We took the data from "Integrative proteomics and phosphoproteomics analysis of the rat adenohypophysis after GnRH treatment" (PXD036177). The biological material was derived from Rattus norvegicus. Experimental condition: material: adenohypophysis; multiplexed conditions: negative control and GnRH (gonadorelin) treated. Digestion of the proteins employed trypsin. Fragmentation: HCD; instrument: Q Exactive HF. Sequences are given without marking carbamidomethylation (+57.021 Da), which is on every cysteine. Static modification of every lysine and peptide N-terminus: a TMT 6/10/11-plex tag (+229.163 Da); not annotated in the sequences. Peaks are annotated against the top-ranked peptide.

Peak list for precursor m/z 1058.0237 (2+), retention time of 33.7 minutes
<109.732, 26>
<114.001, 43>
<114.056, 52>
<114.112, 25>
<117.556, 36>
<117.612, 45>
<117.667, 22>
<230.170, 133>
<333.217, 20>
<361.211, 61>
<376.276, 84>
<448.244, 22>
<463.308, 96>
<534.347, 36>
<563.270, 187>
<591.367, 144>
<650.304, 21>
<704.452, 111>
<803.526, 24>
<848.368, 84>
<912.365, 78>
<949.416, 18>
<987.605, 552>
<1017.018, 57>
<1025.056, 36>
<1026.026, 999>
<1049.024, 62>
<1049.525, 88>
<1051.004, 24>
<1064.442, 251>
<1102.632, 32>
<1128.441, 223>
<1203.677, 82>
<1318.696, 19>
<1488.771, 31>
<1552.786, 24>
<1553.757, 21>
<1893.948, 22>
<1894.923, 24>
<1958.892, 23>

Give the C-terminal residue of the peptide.
Lysine, K.

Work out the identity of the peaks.
m/z 376.276: y1
m/z 463.308: y2
m/z 534.347: y3
m/z 591.367: y4
m/z 704.452: y5
m/z 803.526: y6
m/z 987.605: y8
m/z 1102.632: y9
m/z 1203.677: y10
m/z 1318.696: y11
m/z 1552.786: y13
m/z 361.211: b1
m/z 448.244: b2
m/z 563.270: b3
m/z 650.304: b4
m/z 912.365: b6
m/z 1128.441: b8
m/z 1488.771: y13-CH4SO
m/z 848.368: b6-CH4SO
m/z 949.416: b7-CH4SO
m/z 1064.442: b8-CH4SO
m/z 333.217: a1
m/z 1026.026: p-CH4SO^2
m/z 1049.024: p-H2O^2
m/z 230.170: tag ion
m/z 1049.525: p-H2O^2 iso1

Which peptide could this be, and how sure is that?
MSDSM[Oxidation]DTDPSVLGASK
Conf.: 0.99